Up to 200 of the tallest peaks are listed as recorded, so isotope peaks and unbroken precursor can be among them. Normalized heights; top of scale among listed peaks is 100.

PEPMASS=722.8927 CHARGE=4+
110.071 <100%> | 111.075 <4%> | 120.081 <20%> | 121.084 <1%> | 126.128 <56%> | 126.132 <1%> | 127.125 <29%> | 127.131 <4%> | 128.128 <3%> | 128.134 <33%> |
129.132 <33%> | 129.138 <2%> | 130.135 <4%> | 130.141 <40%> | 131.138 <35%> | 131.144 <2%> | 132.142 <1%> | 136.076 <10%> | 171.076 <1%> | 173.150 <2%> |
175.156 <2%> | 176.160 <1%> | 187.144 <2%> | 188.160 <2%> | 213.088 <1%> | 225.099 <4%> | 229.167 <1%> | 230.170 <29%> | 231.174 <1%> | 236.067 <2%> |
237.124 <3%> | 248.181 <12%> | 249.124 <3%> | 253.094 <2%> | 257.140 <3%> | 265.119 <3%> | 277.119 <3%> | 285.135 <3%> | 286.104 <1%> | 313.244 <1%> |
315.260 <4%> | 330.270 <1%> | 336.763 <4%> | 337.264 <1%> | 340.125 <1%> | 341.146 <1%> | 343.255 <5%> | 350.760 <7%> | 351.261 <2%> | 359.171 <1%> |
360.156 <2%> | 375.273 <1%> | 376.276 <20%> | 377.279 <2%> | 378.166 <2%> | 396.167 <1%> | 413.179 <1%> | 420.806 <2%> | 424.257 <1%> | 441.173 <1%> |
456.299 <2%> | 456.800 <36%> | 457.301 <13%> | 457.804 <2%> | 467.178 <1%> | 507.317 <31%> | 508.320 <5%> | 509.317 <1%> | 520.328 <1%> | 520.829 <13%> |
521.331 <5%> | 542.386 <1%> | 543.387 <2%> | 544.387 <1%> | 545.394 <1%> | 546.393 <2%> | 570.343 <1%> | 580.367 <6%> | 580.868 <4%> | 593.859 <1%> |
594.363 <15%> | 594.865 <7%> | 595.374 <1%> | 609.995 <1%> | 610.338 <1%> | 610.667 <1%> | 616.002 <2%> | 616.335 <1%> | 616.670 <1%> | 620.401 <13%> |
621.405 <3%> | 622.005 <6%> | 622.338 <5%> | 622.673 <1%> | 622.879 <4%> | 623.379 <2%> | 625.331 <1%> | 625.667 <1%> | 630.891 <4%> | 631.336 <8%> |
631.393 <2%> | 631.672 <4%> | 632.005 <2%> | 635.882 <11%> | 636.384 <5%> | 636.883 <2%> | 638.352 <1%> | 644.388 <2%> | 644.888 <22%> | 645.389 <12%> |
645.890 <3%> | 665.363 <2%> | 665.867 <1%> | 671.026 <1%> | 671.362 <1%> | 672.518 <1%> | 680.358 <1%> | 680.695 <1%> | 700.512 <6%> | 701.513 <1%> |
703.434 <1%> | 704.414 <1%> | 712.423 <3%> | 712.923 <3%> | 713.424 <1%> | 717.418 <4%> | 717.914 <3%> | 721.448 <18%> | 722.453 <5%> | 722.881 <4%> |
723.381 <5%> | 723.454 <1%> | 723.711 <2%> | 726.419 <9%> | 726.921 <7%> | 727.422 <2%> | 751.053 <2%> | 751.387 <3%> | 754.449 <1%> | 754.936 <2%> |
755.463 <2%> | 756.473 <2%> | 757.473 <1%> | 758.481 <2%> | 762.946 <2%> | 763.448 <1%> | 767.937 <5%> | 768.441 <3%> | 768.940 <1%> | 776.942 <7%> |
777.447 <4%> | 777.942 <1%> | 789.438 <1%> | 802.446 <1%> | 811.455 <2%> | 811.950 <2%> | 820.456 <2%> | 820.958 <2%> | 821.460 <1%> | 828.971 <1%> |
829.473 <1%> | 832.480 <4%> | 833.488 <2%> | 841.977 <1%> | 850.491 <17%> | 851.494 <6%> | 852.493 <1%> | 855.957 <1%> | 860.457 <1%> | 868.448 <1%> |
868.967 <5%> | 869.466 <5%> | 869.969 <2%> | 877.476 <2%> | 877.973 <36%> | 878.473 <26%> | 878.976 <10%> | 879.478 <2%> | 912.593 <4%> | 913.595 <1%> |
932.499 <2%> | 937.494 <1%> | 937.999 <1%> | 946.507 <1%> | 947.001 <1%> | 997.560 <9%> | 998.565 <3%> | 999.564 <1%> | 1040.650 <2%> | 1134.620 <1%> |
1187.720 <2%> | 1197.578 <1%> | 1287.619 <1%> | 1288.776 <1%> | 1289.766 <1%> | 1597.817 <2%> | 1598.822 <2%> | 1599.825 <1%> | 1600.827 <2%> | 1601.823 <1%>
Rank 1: (tmt)-IK(tmt)PDQFTYTSDHFETIMK(tmt)
Probability: 99%
Error: +0.6 ppm
Matched intensity: 83%
Bonds covered: 15 of 17
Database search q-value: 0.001
From protein: Bifunctional glutamate/proline--tRNA ligase (EPRS1, P07814)
Location: 261-278
Organism: Homo sapiens
Stretches of unproven order: P3-D4, E14-T15
Peak identities: 110.071 (imm. H); 111.075 (imm. H isotope); 120.081 (imm. F); 121.084 (imm. F isotope); 126.128 (tag reporter); 126.132 (tag reporter); 127.125 (tag reporter); 127.131 (tag reporter); 128.128 (tag reporter); 128.134 (tag reporter); 129.132 (tag reporter); 129.138 (tag reporter); 130.135 (tag reporter); 130.141 (tag reporter); 131.138 (tag reporter); 131.144 (tag reporter); 132.142 (tag reporter isotope); 136.076 (imm. Y); 213.088 (internal-PD); 225.099 (internal-DH-CO); 230.170 (cleaved tag); 231.174 (cleaved tag isotope); 237.124 (internal-TY-CO); 249.124 (internal-FT); 253.094 (internal-DH); 257.140 (internal-HF-CO); 265.119 (internal-TY); 277.119 (internal-FE); 285.135 (internal-HF); 315.260 (a1); 340.125 (internal-SDH); 341.146 (internal-PDQ); 343.255 (b1); 350.760 (b2^2+); 351.261 (b2^2+ isotope); 360.156 (internal-FET-H2O); 376.276 (y1); 377.279 (y1 isotope); 378.166 (internal-FET); 441.173 (internal-TSDH); 456.800 (b4^2+); 457.301 (b4^2+ isotope); 457.804 (b4^2+ 2nd isotope); 467.178 (internal-YTSD); 507.317 (y2); 508.320 (y2 isotope); 520.829 (b5^2+); 521.331 (b5^2+ isotope); 570.343 (internal-K(tmt)PD); 594.363 (b6^2+); 594.865 (b6^2+ isotope); 620.401 (y3); 621.405 (y3 isotope); 625.331 (y8^2+); 631.336 (b12^3+); 631.672 (b12^3+ isotope); 632.005 (b12^3+ 2nd isotope); 635.882 (b7-H2O^2+); 636.384 (b7-H2O^2+ isotope); 636.883 (b7-H2O^2+ 2nd isotope); 644.888 (b7^2+); 645.389 (b7^2+ isotope); 645.890 (b7^2+ 2nd isotope); 672.518 (a2); 680.358 (b13^3+); 680.695 (b13^3+ isotope); 700.512 (b2); 701.513 (b2 isotope); 703.434 (y4-H2O); 717.418 (b8-H2O^2+); 717.914 (b8-H2O^2+ isotope); 726.419 (b8^2+); 726.921 (b8^2+ isotope); 727.422 (b8^2+ 2nd isotope); 767.937 (b9-H2O^2+); 768.441 (b9-H2O^2+ isotope); 768.940 (b9-H2O^2+ 2nd isotope); 776.942 (b9^2+); 777.447 (b9^2+ isotope); 777.942 (b9^2+ 2nd isotope); 811.455 (b10-H2O^2+); 811.950 (b10-H2O^2+ isotope); 820.456 (b10^2+); 820.958 (b10^2+ isotope); 821.460 (b10^2+ 2nd isotope); 832.480 (y5-H2O); 833.488 (y5-H2O isotope); 850.491 (y5); 851.494 (y5 isotope); 852.493 (y5 2nd isotope); 868.967 (b11-H2O^2+); 869.466 (b11-H2O^2+ isotope); 869.969 (b11-H2O^2+ 2nd isotope); 877.973 (b11^2+); 878.473 (b11^2+ isotope); 878.976 (b11^2+ 2nd isotope); 879.478 (b11^2+ 3rd isotope); 912.593 (b4); 913.595 (b4 isotope); 937.494 (b12-H2O^2+); 937.999 (b12-H2O^2+ isotope); 946.507 (b12^2+); 947.001 (b12^2+ isotope); 997.560 (y6); 998.565 (y6 isotope); 999.564 (y6 2nd isotope); 1040.650 (b5); 1134.620 (y7); 1187.720 (b6); 1288.776 (b7)

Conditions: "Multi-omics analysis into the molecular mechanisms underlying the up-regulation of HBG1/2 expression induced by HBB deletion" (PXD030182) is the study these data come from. Sampled organism(s): Homo sapiens. Sample details: strain: HUDEP2; material: cells; mixed conditions: wild type and HBB knockout. Protein cleavage by trypsin. Note that the data were acquired on LTQ Orbitrap with HCD fragmentation.